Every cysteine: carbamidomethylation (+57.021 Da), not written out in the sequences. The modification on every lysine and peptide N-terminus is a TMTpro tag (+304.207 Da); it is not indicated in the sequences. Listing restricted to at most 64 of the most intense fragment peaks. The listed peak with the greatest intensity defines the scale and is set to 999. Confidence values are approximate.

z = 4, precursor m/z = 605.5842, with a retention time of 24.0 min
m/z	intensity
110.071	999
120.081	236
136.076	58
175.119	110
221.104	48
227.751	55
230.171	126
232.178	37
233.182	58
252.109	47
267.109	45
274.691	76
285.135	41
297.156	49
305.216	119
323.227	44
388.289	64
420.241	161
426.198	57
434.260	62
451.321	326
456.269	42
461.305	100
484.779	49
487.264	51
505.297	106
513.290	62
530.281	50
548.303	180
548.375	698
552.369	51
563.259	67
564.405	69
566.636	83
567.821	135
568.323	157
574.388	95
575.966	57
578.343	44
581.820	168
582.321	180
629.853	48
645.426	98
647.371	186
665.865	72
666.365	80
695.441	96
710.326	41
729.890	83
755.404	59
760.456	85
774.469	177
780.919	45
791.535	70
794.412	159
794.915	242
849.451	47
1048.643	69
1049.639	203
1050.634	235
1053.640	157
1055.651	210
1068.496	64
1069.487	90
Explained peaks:
ion	m/z
immonium H	110.07
immonium F	120.08
internal HGG	252.11
internal EH	267.11
y2++	274.69
internal HF	285.14
internal PAQ	297.16
whole tag	305.22
internal PAQE	426.20
y1	451.32
b6++	456.27
b2	461.31
b7++	484.78
b8++	513.29
y2	548.38
internal PAQEH	563.26
b3	574.39
b9++	581.82
b9++ M+1	582.32
b4	645.43
b11++	665.87
b11++ M+1	666.37
y3	695.44
internal PAQEHF	710.33
b12++	729.89
b5	774.47
b13++	794.41
b13++ M+1	794.92
Best match: GVLAEHGGHPAQEHFPK (prob. 0.99)
PTMs: only the fixed ones; Molecular formula: C97[13C]14H169N27[15N]4O29; Bond coverage: 14 of 16; Taxon: Homo sapiens; Measured neutral mass: 2418.308 Da; Specificity: one end was not made by the enzyme; Order not fixed by the main ion series: G1-V2, P10-A11

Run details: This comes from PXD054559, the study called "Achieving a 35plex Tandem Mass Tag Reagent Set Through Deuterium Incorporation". Taxonomy: Homo sapiens. Protease for the digest: trypsin. Fragmented using HCD.